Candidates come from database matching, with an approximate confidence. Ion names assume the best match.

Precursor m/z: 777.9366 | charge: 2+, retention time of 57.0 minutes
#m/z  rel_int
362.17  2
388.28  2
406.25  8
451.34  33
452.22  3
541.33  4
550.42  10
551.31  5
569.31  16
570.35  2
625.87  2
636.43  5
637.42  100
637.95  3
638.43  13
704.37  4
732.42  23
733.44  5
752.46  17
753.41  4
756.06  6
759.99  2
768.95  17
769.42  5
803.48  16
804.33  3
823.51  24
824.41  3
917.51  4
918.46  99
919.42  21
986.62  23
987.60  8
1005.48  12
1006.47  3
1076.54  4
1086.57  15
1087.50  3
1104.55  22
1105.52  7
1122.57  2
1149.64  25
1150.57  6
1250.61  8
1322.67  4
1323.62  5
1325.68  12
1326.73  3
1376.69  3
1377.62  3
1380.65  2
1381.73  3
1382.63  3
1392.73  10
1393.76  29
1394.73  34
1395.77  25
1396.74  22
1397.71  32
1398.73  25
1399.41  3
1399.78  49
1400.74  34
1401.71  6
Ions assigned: 451.34 is y1 +K[TMTpro] | 550.42 is y2 +V | 637.42 is y3 +S | 752.46 is y4 +D | 823.51 is y5 +A | 986.62 is y6 +Y | 1149.64 is y7 +Y | 406.25 is b1 +[TMTpro]-T | 569.31 is b2 +Y | 732.42 is b3 +Y | 803.48 is b4 +A | 918.46 is b5 +D | 1005.48 is b6 +S | 1104.55 is b7 +V | 1086.57 is b7-H2O | 541.33 is a2 | 704.37 is a3 | 1076.54 is a7 | 768.95 is parent-H2O++ | 452.22 is y1 isotope | 570.35 is b2 isotope | 733.44 is b3 isotope | 753.41 is y4 isotope | 804.33 is b4 isotope | 824.41 is y5 isotope | 919.42 is b5 isotope | 1006.47 is b6 isotope | 1087.50 is b7-H2O isotope | 1105.52 is b7 isotope | 1150.57 is y7 isotope
Candidates, best first:
* [TMTpro]-TYYADSVK[TMTpro] (99%)
Chemical formula: C59[13C]14H113N11[15N]4O21 | Monoisotopic mass: 1553.8587 Da | Matched intensity: 59% | Bonds covered: 7 of 7 | Neutral mass: 1553.859 Da | Peptide ends: one end was not made by the enzyme | Order taken from the database: none

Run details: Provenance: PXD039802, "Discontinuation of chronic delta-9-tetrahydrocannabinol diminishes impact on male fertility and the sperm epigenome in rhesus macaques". Source organism: Macaca mulatta. Experimental condition: run type: fraction series; material: seminal fluid; mixed conditions: pre-THC, moderate THC, heavy THC and post-discontinuation samples plus pooled reference. The digest was prepared with trypsin. Instrument = Orbitrap Fusion. Fragment masses are of low resolution, good to about 0.5 m/z.